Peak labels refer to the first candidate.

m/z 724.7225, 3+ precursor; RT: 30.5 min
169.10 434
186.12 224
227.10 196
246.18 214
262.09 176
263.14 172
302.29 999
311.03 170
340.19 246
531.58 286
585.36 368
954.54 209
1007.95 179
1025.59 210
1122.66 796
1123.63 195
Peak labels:
246.18: y2
585.36: y5
954.54: y8
1025.59: y9
1122.66: y10
169.10: b2
227.10: internal-PE
340.19: internal-PEL
Best candidate: PAM(+15.99)NQIELHPALQQPELVK - fairly high, 90%
Monoisotopic mass: 2171.1409 Da
Error: +2.2 ppm
Backbone bonds with an ion: 6 of 18
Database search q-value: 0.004
Order not shown by the fragments: P1-A2, M3-H9, L12-Q14, P15-L17, V18-K19

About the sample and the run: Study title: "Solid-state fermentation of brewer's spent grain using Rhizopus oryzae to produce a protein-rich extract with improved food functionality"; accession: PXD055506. Organisms in this study: Hordeum vulgare and Rhizopus arrhizus. Sample conditions: treatment: solid-state fermentation with Rhizopus oryzae; material: brewer's spent grain. Peptides were generated by digestion with trypsin. Note that the data were acquired on Q Exactive HF with HCD fragmentation.